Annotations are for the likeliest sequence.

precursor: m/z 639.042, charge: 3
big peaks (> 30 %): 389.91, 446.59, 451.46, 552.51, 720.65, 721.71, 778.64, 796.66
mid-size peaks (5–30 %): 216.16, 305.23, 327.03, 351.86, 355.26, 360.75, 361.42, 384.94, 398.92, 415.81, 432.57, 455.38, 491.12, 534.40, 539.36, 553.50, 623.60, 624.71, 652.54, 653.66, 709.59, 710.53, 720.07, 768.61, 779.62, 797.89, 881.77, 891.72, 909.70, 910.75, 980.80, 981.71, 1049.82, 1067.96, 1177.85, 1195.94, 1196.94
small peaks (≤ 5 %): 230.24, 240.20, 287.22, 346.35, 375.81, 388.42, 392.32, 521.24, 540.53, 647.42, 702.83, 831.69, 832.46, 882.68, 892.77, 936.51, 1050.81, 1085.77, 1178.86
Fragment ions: 451.46: y1, 552.51: y2, 623.60: y3, 720.65: y4, 392.32: b1, 539.36: b2, 652.54: b3, 327.03: b3^2+, 709.59: b4, 796.66: b5, 398.92: b5^2+, 909.70: b6, 455.38: b6^2+, 980.80: b7, 491.12: b7^2+, 534.40: b8^2+, 1195.94: b9, 831.69: y5-NH3, 778.64: b5-H2O, 891.72: b6-H2O, 446.59: b6-H2O^2+, 1049.82: b8-H2O, 1177.85: b9-H2O, 768.61: a5, 540.53: b2 isotope, 553.50: y2 isotope, 624.71: y3 isotope, 653.66: b3 isotope, 710.53: b4 isotope, 721.71: y4 isotope, 779.62: b5-H2O isotope, 892.77: b6-H2O isotope, 910.75: b6 isotope, 1050.81: b8-H2O isotope, 1178.86: b9-H2O isotope, 1196.94: b9 isotope
Candidate sequences:
1) (tmtpro)-SFLGSLASQPATK(tmtpro) [very strong, 99%]
PTMs: a TMTpro tag on the N-terminus and a TMTpro tag on K13
Formula: C74[13C]14H145N17[15N]4O25
Calculated monoisotopic mass: 1914.1072 Da
Bond coverage: 12 of 12
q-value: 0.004
Protein match: Acetyl-CoA acetyltransferase, mitochondrial (Acat1, Q8QZT1)
Measured neutral mass: 1914.104 Da
Cleavage: one end was not made by the enzyme

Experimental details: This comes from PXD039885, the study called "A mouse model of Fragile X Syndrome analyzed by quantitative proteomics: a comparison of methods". The biological material was derived from Mus musculus. Conditions of this sample: material: cerebellum; tmt mix: wild type and Fmr1 knockout. Proteins were cut into peptides with trypsin. Acquired on Orbitrap Eclipse with HCD. MS2 resolution: low (0.5 m/z tolerance).